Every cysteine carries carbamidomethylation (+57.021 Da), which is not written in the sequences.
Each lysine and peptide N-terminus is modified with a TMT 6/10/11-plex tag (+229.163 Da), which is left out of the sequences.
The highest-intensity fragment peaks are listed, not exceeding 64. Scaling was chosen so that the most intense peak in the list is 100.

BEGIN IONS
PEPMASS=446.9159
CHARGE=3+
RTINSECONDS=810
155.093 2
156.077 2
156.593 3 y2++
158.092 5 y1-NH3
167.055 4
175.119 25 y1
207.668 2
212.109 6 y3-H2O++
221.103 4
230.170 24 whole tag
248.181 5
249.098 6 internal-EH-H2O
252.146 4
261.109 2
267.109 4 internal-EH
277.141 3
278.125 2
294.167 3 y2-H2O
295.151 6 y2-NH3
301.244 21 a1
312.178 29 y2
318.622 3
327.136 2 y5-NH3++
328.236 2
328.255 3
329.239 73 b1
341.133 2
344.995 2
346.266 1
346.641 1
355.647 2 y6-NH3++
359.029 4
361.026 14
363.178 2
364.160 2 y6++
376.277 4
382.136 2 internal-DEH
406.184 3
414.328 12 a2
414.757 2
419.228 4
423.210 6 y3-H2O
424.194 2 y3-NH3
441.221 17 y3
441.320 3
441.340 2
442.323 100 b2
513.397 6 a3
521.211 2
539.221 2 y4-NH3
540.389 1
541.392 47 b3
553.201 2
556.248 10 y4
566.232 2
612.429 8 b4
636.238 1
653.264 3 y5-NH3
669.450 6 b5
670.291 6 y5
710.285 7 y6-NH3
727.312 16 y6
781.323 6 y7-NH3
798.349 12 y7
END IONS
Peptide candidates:
- VIVAGNDEHR | 99%
PTMs: only the fixed ones | Formula: C54[13C]4H96N17[15N]O18 | Theoretical neutral mass: 1337.7255 Da | Error: +0.3 ppm | Matched intensity: 84% | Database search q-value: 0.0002

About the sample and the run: Species: Rattus norvegicus. Recorded for this sample: material: whole brain. Cleaved with trypsin. The mass spectrometer used was Orbitrap Fusion, with HCD as the fragmentation method.